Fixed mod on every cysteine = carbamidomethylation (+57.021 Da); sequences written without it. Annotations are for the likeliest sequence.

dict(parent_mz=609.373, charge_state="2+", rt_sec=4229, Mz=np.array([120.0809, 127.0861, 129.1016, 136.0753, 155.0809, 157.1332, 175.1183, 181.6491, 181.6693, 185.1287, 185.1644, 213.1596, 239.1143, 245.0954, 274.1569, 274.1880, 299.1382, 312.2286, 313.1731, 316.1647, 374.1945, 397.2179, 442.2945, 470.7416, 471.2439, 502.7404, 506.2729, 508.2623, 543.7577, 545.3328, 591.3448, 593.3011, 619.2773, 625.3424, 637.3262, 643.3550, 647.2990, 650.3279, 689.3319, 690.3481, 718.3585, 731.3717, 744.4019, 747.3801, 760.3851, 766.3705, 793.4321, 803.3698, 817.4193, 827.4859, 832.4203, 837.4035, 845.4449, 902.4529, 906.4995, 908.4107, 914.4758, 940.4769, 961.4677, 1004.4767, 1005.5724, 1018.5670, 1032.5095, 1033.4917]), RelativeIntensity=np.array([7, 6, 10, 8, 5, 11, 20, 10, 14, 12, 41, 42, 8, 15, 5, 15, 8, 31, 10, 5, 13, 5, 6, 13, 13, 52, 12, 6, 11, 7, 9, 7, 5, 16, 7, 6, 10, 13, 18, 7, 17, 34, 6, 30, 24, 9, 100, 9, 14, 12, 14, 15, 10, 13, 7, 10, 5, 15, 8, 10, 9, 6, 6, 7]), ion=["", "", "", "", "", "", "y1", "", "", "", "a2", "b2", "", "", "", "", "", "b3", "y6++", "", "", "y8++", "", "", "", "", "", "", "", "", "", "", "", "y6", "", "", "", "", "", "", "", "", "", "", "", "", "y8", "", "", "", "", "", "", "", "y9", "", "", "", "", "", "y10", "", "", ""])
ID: VLVIPAPGQPAR
Reliability: probable, 90%
Other contenders: none found
Mods: none
Chemical formula: C56H96N16O14
Monoisotopic mass: 1216.7292 Da
Cleavages seen: 5 of 11
Protein match: Probable ATP-dependent helicase Lhr (Large helicase-related protein) (lhr, P96901)
Protein positions: 583-594
Taxon: Mycobacterium tuberculosis

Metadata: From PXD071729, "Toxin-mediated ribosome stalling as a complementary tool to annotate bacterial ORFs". organism=Mycobacterium tuberculosis H37Rv. Digestion: trypsin. The instrument used was Orbitrap Eclipse.